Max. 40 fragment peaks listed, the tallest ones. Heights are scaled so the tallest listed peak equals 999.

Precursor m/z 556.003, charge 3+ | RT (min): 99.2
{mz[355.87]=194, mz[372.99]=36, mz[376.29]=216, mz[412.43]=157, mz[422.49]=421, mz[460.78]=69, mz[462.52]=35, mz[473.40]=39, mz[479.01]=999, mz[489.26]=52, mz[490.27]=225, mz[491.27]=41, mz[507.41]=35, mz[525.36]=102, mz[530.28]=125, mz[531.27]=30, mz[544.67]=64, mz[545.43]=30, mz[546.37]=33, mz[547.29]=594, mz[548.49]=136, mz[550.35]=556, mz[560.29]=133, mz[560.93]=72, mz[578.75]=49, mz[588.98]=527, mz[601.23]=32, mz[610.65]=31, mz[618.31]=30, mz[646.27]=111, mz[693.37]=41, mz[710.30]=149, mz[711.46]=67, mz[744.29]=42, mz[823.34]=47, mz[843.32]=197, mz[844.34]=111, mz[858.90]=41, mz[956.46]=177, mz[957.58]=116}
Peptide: (+229.16)-SLNSLVLYGNK(+229.16)
Chance of being right: 99%
Modified residues: a TMT 6/10/11-plex tag on the N-terminus and a TMT 6/10/11-plex tag on K11 | Formula: C70[13C]8H130N16[15N]2O21 | Monoisotopic mass: 1664.9867 Da | Share of listed intensity explained: 86% | Precursor neutral mass: 1664.987 Da
Peak labels:
- y4^2, 355.87
- y1, 376.29
- y5^2, 412.43
- b6^2, 422.49
- b7^2, 479.01
- y2, 490.27
- y2 iso1, 491.27
- y3-17, 530.28
- y3-17 iso1, 531.27
- y3, 547.29
- precursor-18^3, 550.35
- b8^2, 560.29
- b9^2, 588.98
- b10^2, 646.27
- y4-17, 693.37
- y4, 710.30
- y4 iso1, 711.46
- b5, 744.29
- y5, 823.34
- b6, 843.32
- b6 iso1, 844.34
- b7, 956.46
- b7 iso1, 957.58

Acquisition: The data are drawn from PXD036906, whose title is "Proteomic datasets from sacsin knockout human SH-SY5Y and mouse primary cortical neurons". Organism: Mus musculus. Protease: trypsin. Fragmentation: CID. Fragment tolerance: 0.5 m/z.